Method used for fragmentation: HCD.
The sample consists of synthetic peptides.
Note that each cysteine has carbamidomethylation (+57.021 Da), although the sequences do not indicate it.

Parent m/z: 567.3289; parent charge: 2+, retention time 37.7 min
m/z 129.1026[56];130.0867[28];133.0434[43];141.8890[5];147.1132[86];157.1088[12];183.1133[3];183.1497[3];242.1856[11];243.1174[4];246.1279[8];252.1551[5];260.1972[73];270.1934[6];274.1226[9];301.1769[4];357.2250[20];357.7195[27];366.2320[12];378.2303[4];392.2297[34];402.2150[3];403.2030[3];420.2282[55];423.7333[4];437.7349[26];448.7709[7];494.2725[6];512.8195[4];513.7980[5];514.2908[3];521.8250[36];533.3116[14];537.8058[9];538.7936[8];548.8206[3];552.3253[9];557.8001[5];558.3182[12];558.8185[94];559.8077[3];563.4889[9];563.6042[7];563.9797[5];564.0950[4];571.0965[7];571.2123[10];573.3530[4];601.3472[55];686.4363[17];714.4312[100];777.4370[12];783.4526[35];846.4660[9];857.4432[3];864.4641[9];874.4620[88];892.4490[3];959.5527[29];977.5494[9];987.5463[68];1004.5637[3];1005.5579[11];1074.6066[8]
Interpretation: RISPFLCLK (prob. 99%)
Modified residues: only the fixed ones | Elemental formula: C52H88N14O12S | Mass error: +0.5 ppm | Intensity explained: 77% | Order taken from the database: P4-F5
Fragment matches:
* 147.1132 = y1 +K
* 260.1972 = y2 +L
* 420.2282 = y3 +C
* 533.3116 = y4 +L
* 777.4370 = y6 +PF
* 864.4641 = y7 +S
* 977.5494 = y8 +I
* 270.1934 = b2 +RI
* 357.2250 = b3 +S
* 601.3472 = b5 +PF
* 301.1769 = b5^2
* 714.4312 = b6 +L
* 357.7195 = b6^2
* 874.4620 = b7 +C
* 437.7349 = b7^2
* 987.5463 = b8 +L
* 494.2725 = b8^2
* 129.1026 = y1-H2O
* 130.0867 = y1-NH3
* 242.1856 = y2-H2O
* 402.2150 = y3-H2O
* 403.2030 = y3-NH3
* 423.7333 = y7-H2O^2
* 857.4432 = b7-NH3
* 573.3530 = a5
* 686.4363 = a6
* 846.4660 = a7
* 959.5527 = a8
* 558.8185 = p-NH3^2
* 246.1279 = internal LC-CO
* 274.1226 = internal LC
* 133.0434 = immonium C(cam)